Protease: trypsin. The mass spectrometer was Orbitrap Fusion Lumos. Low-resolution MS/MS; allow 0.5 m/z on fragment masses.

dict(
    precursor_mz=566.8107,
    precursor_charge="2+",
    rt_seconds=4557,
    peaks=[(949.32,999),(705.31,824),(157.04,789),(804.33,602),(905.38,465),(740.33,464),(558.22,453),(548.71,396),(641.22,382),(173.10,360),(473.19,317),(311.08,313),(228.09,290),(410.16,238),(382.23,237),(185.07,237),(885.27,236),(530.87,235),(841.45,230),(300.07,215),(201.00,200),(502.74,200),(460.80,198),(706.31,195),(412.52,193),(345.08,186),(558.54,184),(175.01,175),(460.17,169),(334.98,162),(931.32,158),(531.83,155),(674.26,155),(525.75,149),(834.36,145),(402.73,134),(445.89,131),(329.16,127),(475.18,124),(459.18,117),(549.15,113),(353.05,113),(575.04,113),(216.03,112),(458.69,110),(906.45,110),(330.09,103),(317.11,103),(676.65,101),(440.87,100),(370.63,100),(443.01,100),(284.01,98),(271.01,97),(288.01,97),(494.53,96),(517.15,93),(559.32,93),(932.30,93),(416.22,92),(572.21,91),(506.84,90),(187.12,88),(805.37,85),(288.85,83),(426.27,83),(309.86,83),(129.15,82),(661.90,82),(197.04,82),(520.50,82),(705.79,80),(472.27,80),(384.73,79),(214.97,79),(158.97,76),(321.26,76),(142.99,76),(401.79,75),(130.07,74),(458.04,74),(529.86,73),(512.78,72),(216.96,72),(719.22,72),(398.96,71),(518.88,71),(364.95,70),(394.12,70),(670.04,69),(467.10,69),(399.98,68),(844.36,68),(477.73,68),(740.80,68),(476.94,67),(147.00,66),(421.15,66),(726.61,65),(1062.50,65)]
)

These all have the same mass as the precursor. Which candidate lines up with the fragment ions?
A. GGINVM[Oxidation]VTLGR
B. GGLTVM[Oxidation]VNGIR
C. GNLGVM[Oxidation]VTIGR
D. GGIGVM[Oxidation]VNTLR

Chosen: B (GGLTVM[Oxidation]VNGIR).

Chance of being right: 0.99
Marked peaks:
175.01: y1+
288.01: y2+
345.08: y3+
459.18: y4+
558.22: y5+
705.31: y6+
353.05: y6++
804.33: y7+
402.73: y7++
905.38: y8+
228.09: b3+
329.16: b4+
674.26: b7+
157.04: y1-H2O+
311.08: b4-H2O+
410.16: b5-H2O+
805.37: y7+ isotope
906.45: y8+ isotope